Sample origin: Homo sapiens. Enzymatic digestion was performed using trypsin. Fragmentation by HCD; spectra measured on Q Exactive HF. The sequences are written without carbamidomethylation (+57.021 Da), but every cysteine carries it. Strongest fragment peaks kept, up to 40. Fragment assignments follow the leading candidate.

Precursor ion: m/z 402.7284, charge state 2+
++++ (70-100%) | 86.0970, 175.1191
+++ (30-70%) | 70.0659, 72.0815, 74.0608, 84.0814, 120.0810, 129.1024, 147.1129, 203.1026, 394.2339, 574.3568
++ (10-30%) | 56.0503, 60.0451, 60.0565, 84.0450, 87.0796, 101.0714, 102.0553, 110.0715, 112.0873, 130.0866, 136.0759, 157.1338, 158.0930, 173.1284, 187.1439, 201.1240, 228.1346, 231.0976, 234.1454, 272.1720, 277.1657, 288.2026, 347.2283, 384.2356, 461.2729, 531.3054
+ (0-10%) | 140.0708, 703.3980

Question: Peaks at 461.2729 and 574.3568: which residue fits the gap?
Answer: Measured gap 113.0839 versus residue mass 113.0841: a match to leucine or isoleucine (L/I).

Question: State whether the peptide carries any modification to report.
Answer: No modifications to list.

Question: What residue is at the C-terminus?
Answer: K, lysine.

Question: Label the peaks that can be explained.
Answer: {"imm. S": 60.05, "a1": 74.06, "imm. E-H2O": 84.05, "imm. K-NH3": 84.08, "imm. L/I": 86.10, "imm. E": 102.06, "y1-H2O": 129.10, "y1-NH3": 130.09, "y1": 147.11, "a2": 203.10, "b2": 231.10, "y2": 234.15, "y3": 347.23, "y4": 461.27, "y5": 574.36, "y6": 703.40}

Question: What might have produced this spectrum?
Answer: TELNLSK
Assignment confidence: 99%

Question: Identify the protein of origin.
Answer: ORC ubiquitin ligase 1 (OBI1, Q5W0B1), residues 587 to 593.

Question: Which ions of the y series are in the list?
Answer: y1, y2, y3, y4, y5 and y6.

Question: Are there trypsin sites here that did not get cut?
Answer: The peptide contains none.

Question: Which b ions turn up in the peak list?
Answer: b2.